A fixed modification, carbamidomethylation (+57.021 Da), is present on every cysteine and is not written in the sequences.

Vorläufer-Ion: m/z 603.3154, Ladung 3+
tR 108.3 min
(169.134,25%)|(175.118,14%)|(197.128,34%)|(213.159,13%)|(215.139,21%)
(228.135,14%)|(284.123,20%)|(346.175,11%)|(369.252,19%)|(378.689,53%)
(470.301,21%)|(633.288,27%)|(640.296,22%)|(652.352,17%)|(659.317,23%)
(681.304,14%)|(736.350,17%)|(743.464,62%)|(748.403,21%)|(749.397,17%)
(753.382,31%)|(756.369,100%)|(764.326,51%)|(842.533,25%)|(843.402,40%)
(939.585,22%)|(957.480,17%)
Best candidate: EINPDAIVISPGPCTPK
P(correct): 90%
Competing matches: -
Molecular formula: C79H130N20O26S; Calculated monoisotopic mass: 1806.9186 Da; Precursor error: +3.2 ppm; Bond coverage: 5 of 16; Source protein: Anthranilate synthase component II (trpG, O66825); Protein positions: 42-58; Organism: Aquifex aeolicus; Measured neutral mass: 1806.924 Da; Order taken from the database: E1-A6, V8-I9, G12-K17
Fragment annotation:
ion	m/z
y6	659.317
y7	756.369
y7²⁺	378.689
y8	843.402
b6	640.296
b7	753.382
b7-NH3	736.350
a2	215.139
int. IV	213.159
int. IN	228.135
int. PDA	284.123

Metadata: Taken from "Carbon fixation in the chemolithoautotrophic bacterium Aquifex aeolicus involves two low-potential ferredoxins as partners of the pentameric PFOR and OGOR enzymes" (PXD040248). This sample is of Aquifex aeolicus origin. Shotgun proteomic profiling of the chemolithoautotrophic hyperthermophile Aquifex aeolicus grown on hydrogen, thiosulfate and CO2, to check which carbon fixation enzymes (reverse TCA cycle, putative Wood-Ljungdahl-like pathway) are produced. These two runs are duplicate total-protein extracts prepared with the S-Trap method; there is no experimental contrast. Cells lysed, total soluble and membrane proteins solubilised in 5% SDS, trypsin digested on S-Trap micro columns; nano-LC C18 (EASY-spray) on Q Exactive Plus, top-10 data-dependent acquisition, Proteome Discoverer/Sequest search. Conditions of this sample: strain: VF5; material: cells; medium: SME mineral medium with H2/CO2 and thiosulfate; time: late exponential phase; extract: soluble fraction. Proteins were proteolysed with trypsin. Peptide fragmentation: HCD.